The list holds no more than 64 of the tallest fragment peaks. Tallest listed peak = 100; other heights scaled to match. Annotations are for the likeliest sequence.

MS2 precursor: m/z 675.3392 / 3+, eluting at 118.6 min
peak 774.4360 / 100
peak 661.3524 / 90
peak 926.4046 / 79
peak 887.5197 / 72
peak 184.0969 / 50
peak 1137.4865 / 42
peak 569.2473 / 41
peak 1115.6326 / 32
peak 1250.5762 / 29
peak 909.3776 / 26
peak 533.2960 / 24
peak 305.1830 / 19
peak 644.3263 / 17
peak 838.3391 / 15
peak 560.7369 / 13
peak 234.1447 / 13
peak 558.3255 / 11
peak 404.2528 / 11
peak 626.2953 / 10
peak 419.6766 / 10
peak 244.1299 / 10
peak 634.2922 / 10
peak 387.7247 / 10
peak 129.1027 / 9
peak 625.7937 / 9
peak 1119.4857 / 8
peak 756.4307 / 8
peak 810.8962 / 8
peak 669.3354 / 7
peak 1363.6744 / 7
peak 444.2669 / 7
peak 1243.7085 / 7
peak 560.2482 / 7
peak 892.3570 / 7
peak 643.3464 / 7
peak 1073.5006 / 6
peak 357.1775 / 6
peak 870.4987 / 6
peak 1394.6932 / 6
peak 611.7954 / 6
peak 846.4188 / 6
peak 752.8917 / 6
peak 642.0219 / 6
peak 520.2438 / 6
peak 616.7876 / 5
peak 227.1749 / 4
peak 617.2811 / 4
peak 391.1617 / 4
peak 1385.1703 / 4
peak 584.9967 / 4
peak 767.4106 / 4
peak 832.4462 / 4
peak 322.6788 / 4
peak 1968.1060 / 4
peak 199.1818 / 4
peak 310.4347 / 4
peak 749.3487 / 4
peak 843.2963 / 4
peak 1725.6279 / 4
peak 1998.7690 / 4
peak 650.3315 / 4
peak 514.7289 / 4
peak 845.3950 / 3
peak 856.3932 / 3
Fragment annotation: 234.1447 (y2 +SK); 305.1830 (y3 +A); 404.2528 (y4 +V); 533.2960 (y5 +E); 661.3524 (y6 +Q); 774.4360 (y7 +L); 387.7247 (y7++); 887.5197 (y8 +L); 444.2669 (y8++); 1115.6326 (y9 +K[+100.0160]); 558.3255 (y9++); 1243.7085 (y11 +GA); 752.8917 (y13++ +NM[+15.9949]); 244.1299 (b2 +DK); 520.2438 (b4 +FE); 634.2922 (b5 +N); 391.1617 (b6++ +M[+15.9949]); 838.3391 (b7 +G); 419.6766 (b7++); 909.3776 (b8 +A); 1137.4865 (b9 +K[+100.0160]); 569.2473 (b9++); 1250.5762 (b10 +L); 625.7937 (b10++); 1363.6744 (b11 +L); 810.8962 (b13++ +QE); 129.1027 (y1-H2O); 643.3464 (y6-H2O); 644.3263 (y6-NH3); 756.4307 (y7-H2O); 870.4987 (y8-NH3); 892.3570 (b8-NH3); 1073.5006 (b9-CH4SO); 1119.4857 (b9-H2O); 560.2482 (b9-H2O++); 560.7369 (b9-NH3++); 616.7876 (b10-H2O++); 617.2811 (b10-NH3++); 669.3354 (parent-H2O+++); 199.1818 (internal-LL-CO); 227.1749 (internal-LL); 357.1775 (internal-GAK[+100.0160]); 626.2953 (b10++ M+1)
ID: DKFENM[+15.9949]GAK[+100.0160]LLQEVASK
ID confidence: confident, 99%
Modified residues: oxidation on M6 and succinylation on K9
Elemental formula: C87H142N22O31S
Error: +1.3 ppm
Source protein: Heat shock protein 60, mitochondrial (HSP60, P19882)
Location: 85-101
Protein's organism: Saccharomyces cerevisiae
Order not fixed by the main ion series: D1-K2, F3-E4, S16-K17

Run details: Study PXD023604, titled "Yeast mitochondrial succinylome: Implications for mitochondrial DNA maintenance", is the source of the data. organism=Saccharomyces cerevisiae. Sample details: material: mitochondria (mitoplasts); genotype: wild type; extract: anti-succinyllysine enrichment. Protease for the digest: trypsin. Instrument and fragmentation method: LTQ Orbitrap Elite, HCD.